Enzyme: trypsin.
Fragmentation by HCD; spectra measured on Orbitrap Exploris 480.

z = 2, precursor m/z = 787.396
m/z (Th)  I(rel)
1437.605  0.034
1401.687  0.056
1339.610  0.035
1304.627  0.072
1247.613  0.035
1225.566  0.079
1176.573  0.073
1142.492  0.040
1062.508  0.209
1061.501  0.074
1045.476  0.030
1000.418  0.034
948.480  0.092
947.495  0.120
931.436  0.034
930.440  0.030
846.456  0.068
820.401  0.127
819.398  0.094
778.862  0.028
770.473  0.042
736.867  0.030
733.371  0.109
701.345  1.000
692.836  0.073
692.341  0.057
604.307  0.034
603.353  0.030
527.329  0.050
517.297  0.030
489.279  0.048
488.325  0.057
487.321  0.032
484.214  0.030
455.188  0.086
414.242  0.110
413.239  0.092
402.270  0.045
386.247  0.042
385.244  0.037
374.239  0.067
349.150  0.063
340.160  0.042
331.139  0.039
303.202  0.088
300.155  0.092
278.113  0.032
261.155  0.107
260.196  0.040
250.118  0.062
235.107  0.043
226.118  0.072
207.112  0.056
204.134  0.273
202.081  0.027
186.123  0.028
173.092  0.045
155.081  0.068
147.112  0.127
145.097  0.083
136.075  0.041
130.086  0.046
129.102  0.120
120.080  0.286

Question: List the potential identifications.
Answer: TAPGANDTLTDDAALK [0.90]

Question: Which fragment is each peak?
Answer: 147.112 (y1), 260.196 (y2), 402.270 (y4), 517.297 (y5), 733.371 (y7), 846.456 (y8), 947.495 (y9), 1176.573 (y11), 1247.613 (y12), 1304.627 (y13), 1401.687 (y14), 701.345 (y14(2+)), 736.867 (y15(2+)), 173.092 (b2), 129.102 (y1-H2O), 130.086 (y1-NH3), 385.244 (y4-NH3), 692.341 (y14-H2O(2+)), 692.836 (y14-NH3(2+)), 155.081 (b2-H2O), 145.097 (a2), 226.118 (int. APG), 340.160 (int. PGAN), 455.188 (int. PGAND)

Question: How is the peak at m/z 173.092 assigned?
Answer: m/z 173.092 corresponds to b2, i.e. the first 2 residues (TA), charge 1+.

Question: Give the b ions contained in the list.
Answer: b2.